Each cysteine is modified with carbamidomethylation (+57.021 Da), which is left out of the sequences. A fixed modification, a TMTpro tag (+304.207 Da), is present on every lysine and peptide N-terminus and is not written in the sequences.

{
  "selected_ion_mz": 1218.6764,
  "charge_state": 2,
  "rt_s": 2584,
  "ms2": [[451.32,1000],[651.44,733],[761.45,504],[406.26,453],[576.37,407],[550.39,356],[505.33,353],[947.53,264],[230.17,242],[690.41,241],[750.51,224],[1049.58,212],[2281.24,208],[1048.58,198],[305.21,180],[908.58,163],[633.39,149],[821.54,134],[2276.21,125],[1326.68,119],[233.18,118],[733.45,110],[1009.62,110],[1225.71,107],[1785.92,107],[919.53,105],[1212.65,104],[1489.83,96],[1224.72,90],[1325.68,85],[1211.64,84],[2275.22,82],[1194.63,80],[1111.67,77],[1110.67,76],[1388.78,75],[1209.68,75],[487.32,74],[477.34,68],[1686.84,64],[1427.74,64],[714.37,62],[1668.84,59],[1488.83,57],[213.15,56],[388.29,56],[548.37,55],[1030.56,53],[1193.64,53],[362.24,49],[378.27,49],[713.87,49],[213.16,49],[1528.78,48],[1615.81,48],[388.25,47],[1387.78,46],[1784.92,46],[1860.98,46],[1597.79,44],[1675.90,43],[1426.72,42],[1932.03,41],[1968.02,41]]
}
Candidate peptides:
1) TVAGGAWTYNTTSAVTVK with an M+1 precursor - 0.85
Mods: only the fixed ones; Bond coverage: 17 of 17; Species: Homo sapiens; Residues whose order the peaks leave open: none
Fragment matches: whole tag = 305.21; a1 = 378.27; b1 = 406.26; y1 = 451.32; a2 = 477.34; b2-H2O = 487.32; b2 = 505.33; a3 = 548.37; y2 = 550.39; b3 = 576.37; b4 = 633.39; y3 = 651.44; b5 = 690.41; a6 = 733.45; y4 = 750.51; b6 = 761.45; y5 = 821.54; y6 = 908.58; a7 = 919.53; b7 = 947.53; y7 = 1009.62; b8-H2O = 1030.56; b8 = 1048.58; b8 isotope = 1049.58; y8 = 1110.67; y8 isotope = 1111.67; b9-H2O = 1193.64; b9-H2O isotope = 1194.63; b9 = 1211.64; b9 isotope = 1212.65; y9 = 1224.72; y9 isotope = 1225.71; b10 = 1325.68; b10 isotope = 1326.68; y10 = 1387.78; y10 isotope = 1388.78; b11 = 1426.72; b11 isotope = 1427.74; y11 = 1488.83; y11 isotope = 1489.83; b13-NH3 = 1597.79; b15 = 1784.92; b15 isotope = 1785.92; b17-NH3 = 1968.02

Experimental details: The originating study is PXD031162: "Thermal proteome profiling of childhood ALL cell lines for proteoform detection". Organism(s): Homo sapiens. The sample: material: cells; health: childhood B cell precursor acute lymphoblastic leukemia; extract: soluble protein after heat treatment; fraction: 57. Peptides were produced with trypsin as the protease. Which instrument and fragmentation? Q Exactive HF and HCD.